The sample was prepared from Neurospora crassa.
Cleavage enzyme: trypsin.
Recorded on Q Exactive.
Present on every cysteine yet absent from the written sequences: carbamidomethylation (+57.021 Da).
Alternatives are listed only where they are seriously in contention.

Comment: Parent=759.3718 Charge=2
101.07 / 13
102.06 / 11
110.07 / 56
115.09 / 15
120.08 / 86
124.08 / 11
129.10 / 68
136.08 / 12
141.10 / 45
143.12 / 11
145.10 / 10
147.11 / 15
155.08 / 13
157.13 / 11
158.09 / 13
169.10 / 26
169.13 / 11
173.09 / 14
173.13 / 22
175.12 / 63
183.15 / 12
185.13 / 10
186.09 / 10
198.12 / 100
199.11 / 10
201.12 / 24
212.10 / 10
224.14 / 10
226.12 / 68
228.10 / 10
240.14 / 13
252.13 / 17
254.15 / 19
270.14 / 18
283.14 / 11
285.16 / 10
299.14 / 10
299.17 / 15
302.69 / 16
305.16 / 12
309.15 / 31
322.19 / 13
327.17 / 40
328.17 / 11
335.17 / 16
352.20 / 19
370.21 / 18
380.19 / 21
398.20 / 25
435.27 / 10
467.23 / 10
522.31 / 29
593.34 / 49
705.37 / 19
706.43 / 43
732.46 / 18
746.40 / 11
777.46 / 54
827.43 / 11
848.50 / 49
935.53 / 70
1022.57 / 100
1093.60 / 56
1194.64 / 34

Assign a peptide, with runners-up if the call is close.
GS[Phospho]VTASSAALASLFR (90%) or GSVT[Phospho]ASSAALASLFR (10%)
Too few site-determining ions to place the modification firmly.

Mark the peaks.
175.12 y1+, 322.19 y2+, 435.27 y3+, 522.31 y4+, 593.34 y5+, 706.43 y6+, 777.46 y7+, 848.50 y8+, 935.53 y9+, 1022.57 y10+, 1093.60 y11+, 1194.64 y12+, 158.09 y1-NH3+, 305.16 y2-NH3+, 226.12 b3-H3PO4+, 327.17 b4-H3PO4+, 398.20 b5-H3PO4+, 827.43 b10-H3PO4+, 145.10 internal TA-CO, 155.08 internal TA-H2O, 157.13 internal AL-CO, 173.09 internal TA, 173.13 internal VT-CO, 185.13 internal AL, 201.12 internal VT, 120.08 imm(F)